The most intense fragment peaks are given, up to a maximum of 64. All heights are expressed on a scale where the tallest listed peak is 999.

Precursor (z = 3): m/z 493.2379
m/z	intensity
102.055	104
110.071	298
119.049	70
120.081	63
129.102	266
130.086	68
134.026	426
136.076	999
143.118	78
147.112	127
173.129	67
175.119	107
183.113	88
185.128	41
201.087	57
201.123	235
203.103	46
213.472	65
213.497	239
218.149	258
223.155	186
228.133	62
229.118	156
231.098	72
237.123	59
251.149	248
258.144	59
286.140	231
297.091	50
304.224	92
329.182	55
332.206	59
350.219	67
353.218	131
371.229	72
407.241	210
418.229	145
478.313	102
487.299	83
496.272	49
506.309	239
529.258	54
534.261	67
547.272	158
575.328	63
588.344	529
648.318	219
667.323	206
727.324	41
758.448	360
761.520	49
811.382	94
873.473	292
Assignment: HLVGVC[Carboxymethyl]YTEAEAK [very strong, 99%]
Mods: carboxymethylation on C6; Theoretical neutral mass: 1476.6919 Da; Error: -0.0 ppm; Explained intensity: 55%; Bonds covered: 10 of 12; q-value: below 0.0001; Taxon: Callithrix jacchus; Measured neutral mass: 1476.692 Da
Ion assignments:
102.055	immonium E
110.071	immonium H
129.102	y1-H2O
130.086	y1-NH3
136.076	immonium Y
147.112	y1
201.087	int EA
201.123	y2-NH3
203.103	int TE-CO
218.149	y2
223.155	a2
231.098	int TE
251.149	b2
329.182	y3-H2O
332.206	b3-H2O
350.219	b3
407.241	b4
418.229	y4
478.313	a5
506.309	b5
529.258	y5-H2O
547.272	y5
648.318	y6
667.323	b6
811.382	y7
Another precursor seems to contribute: IDGITIQAR/2 at m/z 493.79, with y1 175.119, b2 229.118, b3 286.140, y4 487.299, y5 588.344, y7 758.448, y8 873.473

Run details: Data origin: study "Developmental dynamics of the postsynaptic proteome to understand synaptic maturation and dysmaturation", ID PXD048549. Species in the dataset: Callithrix jacchus and Mus musculus. Sample details: health: normal; time: adult; extract: postsynaptic density fraction. The peptides result from digestion with trypsin. Acquisition: HCD on Q Exactive HF-X.